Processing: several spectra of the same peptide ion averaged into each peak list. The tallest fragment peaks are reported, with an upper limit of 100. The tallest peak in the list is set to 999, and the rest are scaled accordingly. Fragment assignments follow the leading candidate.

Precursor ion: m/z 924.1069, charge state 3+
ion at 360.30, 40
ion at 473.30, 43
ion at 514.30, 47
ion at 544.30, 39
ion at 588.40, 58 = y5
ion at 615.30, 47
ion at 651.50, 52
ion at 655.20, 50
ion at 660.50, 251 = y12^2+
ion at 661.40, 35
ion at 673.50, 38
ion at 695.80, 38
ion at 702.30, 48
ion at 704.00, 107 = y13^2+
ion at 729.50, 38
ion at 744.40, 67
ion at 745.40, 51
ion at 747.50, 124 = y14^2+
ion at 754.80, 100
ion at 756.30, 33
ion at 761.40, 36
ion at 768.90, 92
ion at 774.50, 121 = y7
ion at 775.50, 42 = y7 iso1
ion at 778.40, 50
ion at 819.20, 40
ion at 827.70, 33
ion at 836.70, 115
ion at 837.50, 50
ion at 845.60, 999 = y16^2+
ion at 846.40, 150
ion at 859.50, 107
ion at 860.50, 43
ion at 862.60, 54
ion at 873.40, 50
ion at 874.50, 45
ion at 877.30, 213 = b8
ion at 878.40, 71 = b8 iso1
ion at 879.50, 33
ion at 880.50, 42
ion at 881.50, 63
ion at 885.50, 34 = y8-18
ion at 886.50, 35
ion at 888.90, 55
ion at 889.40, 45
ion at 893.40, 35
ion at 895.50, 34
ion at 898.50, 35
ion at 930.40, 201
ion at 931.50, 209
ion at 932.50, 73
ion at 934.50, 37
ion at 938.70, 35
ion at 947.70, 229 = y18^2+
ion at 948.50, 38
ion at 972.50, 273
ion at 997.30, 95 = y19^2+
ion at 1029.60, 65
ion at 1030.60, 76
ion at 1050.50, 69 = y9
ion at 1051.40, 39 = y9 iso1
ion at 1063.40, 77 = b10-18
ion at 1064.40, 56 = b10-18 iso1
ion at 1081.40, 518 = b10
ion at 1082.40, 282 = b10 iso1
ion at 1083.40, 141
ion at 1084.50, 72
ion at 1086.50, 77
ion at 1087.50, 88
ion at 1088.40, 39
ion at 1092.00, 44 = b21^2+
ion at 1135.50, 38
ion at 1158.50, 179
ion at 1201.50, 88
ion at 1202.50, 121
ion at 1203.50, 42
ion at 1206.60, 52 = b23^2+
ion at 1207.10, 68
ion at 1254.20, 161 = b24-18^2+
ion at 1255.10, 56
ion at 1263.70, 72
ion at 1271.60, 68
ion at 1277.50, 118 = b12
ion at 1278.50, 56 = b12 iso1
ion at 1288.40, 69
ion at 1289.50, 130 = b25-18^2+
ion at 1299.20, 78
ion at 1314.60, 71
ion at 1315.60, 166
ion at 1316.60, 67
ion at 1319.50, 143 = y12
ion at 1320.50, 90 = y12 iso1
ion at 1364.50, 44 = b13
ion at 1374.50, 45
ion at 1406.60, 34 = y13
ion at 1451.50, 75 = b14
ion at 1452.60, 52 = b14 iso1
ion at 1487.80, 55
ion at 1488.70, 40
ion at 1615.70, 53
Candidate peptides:
#1 MGVDVM[+15.9949]EVGFPVSSPGDFESVQTIAR (likely, 70%)
#2 M[+15.9949]GVDVMEVGFPVSSPGDFESVQTIAR (long shot, 15%)
Species: Escherichia coli

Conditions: Sample source (organism): Escherichia coli. Acquired with CID fragmentation. Low-resolution MS/MS; allow 0.5 m/z on fragment masses.